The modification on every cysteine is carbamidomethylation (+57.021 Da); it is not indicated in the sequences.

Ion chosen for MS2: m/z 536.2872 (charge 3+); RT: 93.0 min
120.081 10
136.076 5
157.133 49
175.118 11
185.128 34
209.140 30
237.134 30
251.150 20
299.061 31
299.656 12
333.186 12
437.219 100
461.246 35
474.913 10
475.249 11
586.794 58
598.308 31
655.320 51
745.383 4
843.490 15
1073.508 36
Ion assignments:
- y1, 175.118
- y3, 333.186
- y4, 461.246
- y5, 598.308
- y5^2+, 299.656
- y7^2+, 437.219
- y9, 1073.508
- y10^2+, 586.794
- y11^2+, 655.320
- y12^3+, 474.913
- b2, 185.128
- a2, 157.133
- internal-HV-28, 209.140
- internal-HV, 237.134
- internal-IH, 251.150
- Imm-F, 120.081
- y12^3+ 13C, 475.249
First choice: ALIHVAEQFHQASR
Probability: 0.99
Mods: none | Formula: C71H111N23O20 | Monoisotopic mass: 1605.8376 Da | Matched intensity: 91% | Bonds covered: 9 of 13 | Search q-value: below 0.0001 | Order taken from the database: A1-L2, A6-E7, Q8-F9, A12-S13

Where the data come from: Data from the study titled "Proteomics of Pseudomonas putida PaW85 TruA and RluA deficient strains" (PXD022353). Taxonomy: Pseudomonas putida KT2440. Conditions of this sample: strain: PaW85 (KT2440 isogenic); material: whole cells; genotype: truA deletion; medium: M9 glucose + casamino acids; time: mid-log phase. Peptides were produced with trypsin as the protease. The measurements were made on LTQ Orbitrap XL.